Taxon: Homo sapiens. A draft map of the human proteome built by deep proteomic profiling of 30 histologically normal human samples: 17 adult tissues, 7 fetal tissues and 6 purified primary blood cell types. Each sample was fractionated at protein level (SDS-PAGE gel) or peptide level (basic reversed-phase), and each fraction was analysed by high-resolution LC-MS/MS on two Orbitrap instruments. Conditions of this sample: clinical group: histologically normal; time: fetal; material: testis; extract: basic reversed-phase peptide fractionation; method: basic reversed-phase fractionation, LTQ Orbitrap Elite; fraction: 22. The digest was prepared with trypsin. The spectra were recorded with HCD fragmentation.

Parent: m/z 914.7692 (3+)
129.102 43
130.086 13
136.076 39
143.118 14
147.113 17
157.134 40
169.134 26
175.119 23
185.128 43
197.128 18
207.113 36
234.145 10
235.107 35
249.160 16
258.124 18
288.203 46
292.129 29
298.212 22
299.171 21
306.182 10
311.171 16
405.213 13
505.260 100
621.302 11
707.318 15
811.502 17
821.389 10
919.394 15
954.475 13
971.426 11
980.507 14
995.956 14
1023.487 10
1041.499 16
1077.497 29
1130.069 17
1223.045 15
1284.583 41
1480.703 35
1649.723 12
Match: AIIYQYMEEIYHRIPDSDPSSSK
Reliability: 0.90
Modifications: none
Elemental formula: C122H184N30O40S
Calculated monoisotopic mass: 2741.3007 Da
Precursor mass error: -5.4 ppm
Share of listed intensity explained: 46%
Cleavages seen: 9 of 22
Protein: Squalene synthase (FDFT1, P37268)
Species: Homo sapiens
Labelled peaks: y1 (147.113); y2 (234.145); y5 (505.260); y7 (707.318); y9 (919.394); y17++ (995.956); y18++ (1077.497); y20++ (1223.045); b2 (185.128); b3 (298.212); y1-H2O (129.102); y1-NH3 (130.086); a2 (157.134); int(IYQ) (405.213); immonium Y (136.076)